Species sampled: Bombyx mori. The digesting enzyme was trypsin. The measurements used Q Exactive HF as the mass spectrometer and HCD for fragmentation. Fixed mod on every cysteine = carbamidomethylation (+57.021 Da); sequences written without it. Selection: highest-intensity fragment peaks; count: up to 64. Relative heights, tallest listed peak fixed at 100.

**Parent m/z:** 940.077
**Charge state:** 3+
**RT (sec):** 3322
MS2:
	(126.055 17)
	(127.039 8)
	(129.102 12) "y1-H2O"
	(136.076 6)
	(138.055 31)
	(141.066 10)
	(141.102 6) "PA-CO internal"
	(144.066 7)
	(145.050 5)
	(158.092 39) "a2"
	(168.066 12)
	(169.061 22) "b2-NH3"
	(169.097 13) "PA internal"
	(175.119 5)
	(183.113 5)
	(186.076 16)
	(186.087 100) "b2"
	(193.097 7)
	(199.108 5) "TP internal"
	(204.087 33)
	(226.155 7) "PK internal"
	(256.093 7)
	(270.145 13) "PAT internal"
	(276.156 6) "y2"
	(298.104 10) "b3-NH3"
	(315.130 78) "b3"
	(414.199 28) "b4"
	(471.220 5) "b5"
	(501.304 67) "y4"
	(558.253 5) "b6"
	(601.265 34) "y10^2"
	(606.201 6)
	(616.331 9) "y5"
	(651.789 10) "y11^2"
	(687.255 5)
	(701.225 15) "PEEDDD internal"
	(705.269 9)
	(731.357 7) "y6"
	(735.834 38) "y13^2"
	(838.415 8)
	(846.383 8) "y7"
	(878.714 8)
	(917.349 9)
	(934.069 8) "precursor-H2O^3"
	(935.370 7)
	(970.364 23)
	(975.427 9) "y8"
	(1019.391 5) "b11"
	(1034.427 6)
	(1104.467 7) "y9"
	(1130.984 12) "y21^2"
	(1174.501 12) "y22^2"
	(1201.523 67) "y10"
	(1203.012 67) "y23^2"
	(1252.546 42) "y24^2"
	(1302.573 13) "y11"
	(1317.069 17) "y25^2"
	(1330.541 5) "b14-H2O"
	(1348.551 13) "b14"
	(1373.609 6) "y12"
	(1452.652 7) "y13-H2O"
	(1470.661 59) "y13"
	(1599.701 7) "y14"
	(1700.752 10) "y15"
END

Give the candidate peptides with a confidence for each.
NAEVGSGDSSDVTEPATPEEDDDPKEK - very high

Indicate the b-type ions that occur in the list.
b2, b3, b4, b5, b6, b11 and b14.